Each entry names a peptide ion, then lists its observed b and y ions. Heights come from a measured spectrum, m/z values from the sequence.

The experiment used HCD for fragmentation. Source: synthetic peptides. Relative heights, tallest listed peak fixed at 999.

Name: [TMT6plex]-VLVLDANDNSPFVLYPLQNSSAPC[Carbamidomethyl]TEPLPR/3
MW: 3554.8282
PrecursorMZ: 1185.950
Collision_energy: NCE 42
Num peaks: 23
175.119 140 y1
272.172 290 y2
329.239 509 b1
385.256 50 y3
442.323 709 b2
482.309 839 y4
485.245 30 y8++
541.391 999 b3
611.351 50 y5
654.475 470 b4
712.399 60 y6
769.502 899 b5
840.539 310 b6
954.582 140 b7
969.482 380 y8
1040.519 100 y9
1069.609 240 b8
1127.551 80 y10
1183.652 120 b9
1214.583 90 y11
1270.684 140 b10
1328.626 70 y12
1666.822 80 y15

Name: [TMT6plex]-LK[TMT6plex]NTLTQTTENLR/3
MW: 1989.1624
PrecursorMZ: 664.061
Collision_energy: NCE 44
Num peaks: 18
175.119 999 y1
288.203 190 y2
343.254 390 b1
350.760 150 b2++
402.246 330 y3
407.781 320 b3++
458.305 579 b4++
514.847 230 b5++
531.289 80 y4
565.371 220 b6++
629.400 170 b7++
632.336 160 y5
733.384 130 y6
824.465 70 y12++
861.442 120 y7
962.490 160 y8
1176.622 80 y10
1290.665 90 y11

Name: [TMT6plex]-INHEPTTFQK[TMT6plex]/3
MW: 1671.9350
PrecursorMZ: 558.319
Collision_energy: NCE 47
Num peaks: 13
297.682 110 b3++
343.254 300 b1
362.203 60 b4++
376.276 320 y1
410.729 40 b5++
457.297 999 b2
504.334 210 y2
594.356 200 b3
651.403 120 y3
723.399 90 b4
752.450 70 y4
853.498 30 y5
950.551 20 y6

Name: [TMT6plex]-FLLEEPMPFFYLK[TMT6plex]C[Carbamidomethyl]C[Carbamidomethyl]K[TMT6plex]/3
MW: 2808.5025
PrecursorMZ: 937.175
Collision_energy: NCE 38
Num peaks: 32
376.276 130 y1
377.239 629 b1
490.323 639 b2
527.301 90 y4++
536.306 120 y2
583.843 100 y5++
603.407 410 b3
665.375 130 y6++
696.337 300 y3
732.449 500 b4
738.909 120 y7++
812.443 20 y8++
860.970 490 y9++
861.492 999 b5
926.490 40 y10++
958.545 80 b6
975.016 250 y11++
1039.537 30 y12++
1053.595 150 y4
1057.594 30 b13++
1089.585 210 b7
1104.059 40 y13++
1160.601 20 y14++
1166.679 90 y5
1217.143 20 y15++
1217.624 10 b15++
1329.742 80 y6
1333.706 20 b9
1476.811 40 y7
1623.879 10 y8
1720.932 40 y9
1949.025 10 y11

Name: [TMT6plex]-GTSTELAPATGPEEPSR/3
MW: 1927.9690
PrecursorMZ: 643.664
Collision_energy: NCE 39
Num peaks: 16
175.119 140 y1
357.674 60 y6++
359.204 260 y3
388.239 60 b2
475.271 70 b3
488.246 100 y4
576.319 150 b4
617.289 50 y5
705.362 999 b5
714.342 200 y6
771.363 220 y7
818.446 350 b6
872.411 250 y8
889.483 190 b7
943.448 100 y9
1040.501 320 y10

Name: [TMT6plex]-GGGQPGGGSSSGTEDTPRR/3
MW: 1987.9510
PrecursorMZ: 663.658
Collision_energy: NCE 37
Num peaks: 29
175.119 200 y1
214.640 110 y3++
265.164 999 y4++
287.192 10 b1
322.677 90 y5++
344.213 10 b2
387.199 30 y6++
401.235 70 b3
428.273 30 y3
437.723 30 y7++
466.233 30 y8++
509.749 50 y9++
529.293 779 b4
553.265 30 y10++
596.781 20 y11++
625.292 20 y12++
644.347 30 y5
683.367 80 b6
730.840 150 y15++
740.389 60 b7
773.390 20 y6
797.410 90 b8
884.442 50 b9
907.927 110 b18++
931.459 40 y8
971.474 30 b10
1018.491 20 y9
1105.523 20 y10
1460.645 90 b15

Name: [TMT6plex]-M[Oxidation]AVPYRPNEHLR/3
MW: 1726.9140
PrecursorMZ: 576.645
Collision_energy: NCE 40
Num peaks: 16
175.119 999 y1
288.203 90 y2
377.206 60 b1
383.204 70 y6++
425.262 250 y3
448.243 120 b2
461.254 20 y7++
547.311 120 b3
554.305 80 y4
591.312 210 y9++
640.847 110 y10++
652.337 60 b9++
668.347 110 y5
676.365 450 y11++
765.400 719 y6
1181.617 30 y9

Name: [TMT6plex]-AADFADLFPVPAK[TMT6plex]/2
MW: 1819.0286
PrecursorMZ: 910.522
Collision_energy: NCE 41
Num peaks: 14
301.207 270 b1
372.244 160 b2
376.276 460 y1
447.313 80 y2
487.271 679 b3
544.366 999 y3
634.340 140 b4
643.434 40 y4
705.377 90 b5
740.487 140 y5
820.404 669 b6
887.555 30 y6
933.488 190 b7
1080.556 100 b8

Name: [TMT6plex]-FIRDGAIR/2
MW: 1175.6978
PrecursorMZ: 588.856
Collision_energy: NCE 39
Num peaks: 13
175.119 999 y1
288.203 50 y2
377.239 270 b1
381.229 80 b4++
416.262 529 y4
490.323 130 b2
501.800 40 b7++
531.289 100 y5
646.424 40 b3
761.451 60 b4
800.474 50 y7
818.472 40 b5
889.509 40 b6

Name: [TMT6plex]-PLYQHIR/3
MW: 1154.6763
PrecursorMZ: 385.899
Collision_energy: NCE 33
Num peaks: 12
175.119 340 y1
213.135 160 y3++
288.203 270 y2
327.223 50 b1
358.696 10 y5++
425.262 490 y3
440.307 999 b2
553.320 210 y4
603.370 270 b3
716.384 80 y5
731.429 90 b4
829.468 20 y6